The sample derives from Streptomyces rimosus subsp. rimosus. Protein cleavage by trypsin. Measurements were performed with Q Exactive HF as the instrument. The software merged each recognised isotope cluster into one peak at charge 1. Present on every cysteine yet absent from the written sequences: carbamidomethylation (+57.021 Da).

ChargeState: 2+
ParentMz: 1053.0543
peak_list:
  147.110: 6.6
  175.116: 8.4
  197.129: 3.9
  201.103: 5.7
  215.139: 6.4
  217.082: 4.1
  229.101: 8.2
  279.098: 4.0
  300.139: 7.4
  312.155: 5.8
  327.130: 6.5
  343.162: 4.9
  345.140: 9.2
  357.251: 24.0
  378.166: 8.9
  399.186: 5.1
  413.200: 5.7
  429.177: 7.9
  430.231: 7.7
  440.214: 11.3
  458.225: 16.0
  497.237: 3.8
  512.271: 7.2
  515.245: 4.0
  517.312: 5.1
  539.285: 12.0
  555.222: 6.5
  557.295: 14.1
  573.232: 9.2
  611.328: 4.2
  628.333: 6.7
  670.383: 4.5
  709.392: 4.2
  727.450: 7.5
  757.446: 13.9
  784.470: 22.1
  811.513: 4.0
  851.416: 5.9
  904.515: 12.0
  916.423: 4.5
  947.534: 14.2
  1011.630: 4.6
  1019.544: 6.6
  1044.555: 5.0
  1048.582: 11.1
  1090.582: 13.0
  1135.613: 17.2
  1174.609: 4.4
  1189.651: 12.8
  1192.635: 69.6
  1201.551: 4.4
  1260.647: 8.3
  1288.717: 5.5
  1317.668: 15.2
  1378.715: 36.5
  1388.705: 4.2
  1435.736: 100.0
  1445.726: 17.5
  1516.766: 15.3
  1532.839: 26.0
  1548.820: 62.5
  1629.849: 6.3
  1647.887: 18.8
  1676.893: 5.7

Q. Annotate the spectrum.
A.
175.116  y1
517.312  y5
727.450  y7
784.470  y8
947.534  y9
1048.582  y10
1135.613  y11
1192.635  y12
1378.715  y13
1435.736  y14
1548.820  y15
1647.887  y16
345.140  b4
458.225  b5
557.295  b6
670.383  b7
327.130  b4-H2O
440.214  b5-H2O
539.285  b6-H2O
709.392  b8-H2O
430.231  a5
197.129  internal TL-H2O
215.139  internal TL
217.082  internal DT

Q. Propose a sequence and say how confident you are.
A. GADTLVLGWGSTYGPITAAVR
Match probability: 99%
Runners-up: none

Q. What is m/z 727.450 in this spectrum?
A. The ion y7 accounts for m/z 727.450: the last 7 residues (PITAAVR), charge 1+.